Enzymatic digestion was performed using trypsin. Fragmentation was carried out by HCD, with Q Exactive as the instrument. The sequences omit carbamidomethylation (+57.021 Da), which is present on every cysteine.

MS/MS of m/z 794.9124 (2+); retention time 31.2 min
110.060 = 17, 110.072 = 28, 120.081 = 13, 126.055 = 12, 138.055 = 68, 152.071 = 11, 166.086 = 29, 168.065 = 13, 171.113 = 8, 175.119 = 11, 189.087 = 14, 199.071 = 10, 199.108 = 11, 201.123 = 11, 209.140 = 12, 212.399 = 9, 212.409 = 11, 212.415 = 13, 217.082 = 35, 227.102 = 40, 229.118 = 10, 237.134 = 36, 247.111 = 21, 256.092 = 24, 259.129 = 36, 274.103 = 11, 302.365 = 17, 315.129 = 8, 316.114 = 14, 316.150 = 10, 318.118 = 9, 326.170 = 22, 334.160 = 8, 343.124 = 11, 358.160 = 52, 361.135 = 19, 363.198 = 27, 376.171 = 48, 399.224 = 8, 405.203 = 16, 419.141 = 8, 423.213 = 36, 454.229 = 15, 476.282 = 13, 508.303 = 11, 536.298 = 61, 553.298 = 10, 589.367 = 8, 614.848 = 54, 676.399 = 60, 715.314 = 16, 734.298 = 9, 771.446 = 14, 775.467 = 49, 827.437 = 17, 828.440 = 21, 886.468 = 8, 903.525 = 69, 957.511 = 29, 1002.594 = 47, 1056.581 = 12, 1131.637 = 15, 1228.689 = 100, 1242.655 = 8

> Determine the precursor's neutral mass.
Evaluating 2 × (m/z − 1.00728) gives 1587.810 Da.

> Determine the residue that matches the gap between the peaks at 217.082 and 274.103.
The residue matching the gap of 57.021 is glycine (G), residue mass 57.021.

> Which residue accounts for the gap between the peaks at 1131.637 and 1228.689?
Observed difference: 97.052. Matching residue: proline (P). Residue mass: 97.053.

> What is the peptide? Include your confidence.
DTGSPEVQVSLITSR [very high]

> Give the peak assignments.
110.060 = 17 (n/a), 110.072 = 28 (n/a), 120.081 = 13 (n/a), 126.055 = 12 (n/a), 138.055 = 68 (n/a), 152.071 = 11 (n/a), 166.086 = 29 (n/a), 168.065 = 13 (n/a), 171.113 = 8 (n/a), 175.119 = 11 (y1), 189.087 = 14 (a2), 199.071 = 10 (b2-H2O), 199.108 = 11 (n/a), 201.123 = 11 (n/a), 209.140 = 12 (n/a), 212.399 = 9 (n/a), 212.409 = 11 (n/a), 212.415 = 13 (n/a), 217.082 = 35 (b2), 227.102 = 40 (n/a), 229.118 = 10 (n/a), 237.134 = 36 (n/a), 247.111 = 21 (n/a), 256.092 = 24 (b3-H2O), 259.129 = 36 (n/a), 274.103 = 11 (b3), 302.365 = 17 (n/a), 315.129 = 8 (n/a), 316.114 = 14 (n/a), 316.150 = 10 (n/a), 318.118 = 9 (n/a), 326.170 = 22 (int. PEV), 334.160 = 8 (n/a), 343.124 = 11 (b4-H2O), 358.160 = 52 (n/a), 361.135 = 19 (b4), 363.198 = 27 (y3), 376.171 = 48 (n/a), 399.224 = 8 (n/a), 405.203 = 16 (n/a), 419.141 = 8 (n/a), 423.213 = 36 (n/a), 454.229 = 15 (int. PEVQ), 476.282 = 13 (y4), 508.303 = 11 (n/a), 536.298 = 61 (n/a), 553.298 = 10 (int. PEVQV), 589.367 = 8 (y5), 614.848 = 54 (y11++), 676.399 = 60 (y6), 715.314 = 16 (n/a), 734.298 = 9 (n/a), 771.446 = 14 (n/a), 775.467 = 49 (y7), 827.437 = 17 (n/a), 828.440 = 21 (n/a), 886.468 = 8 (n/a), 903.525 = 69 (y8), 957.511 = 29 (n/a), 1002.594 = 47 (y9), 1056.581 = 12 (n/a), 1131.637 = 15 (y10), 1228.689 = 100 (y11), 1242.655 = 8 (n/a)

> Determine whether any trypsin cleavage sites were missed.
Count: 0.

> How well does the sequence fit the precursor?
The m/z calculates to 794.9125, so the error is -0.1 ppm.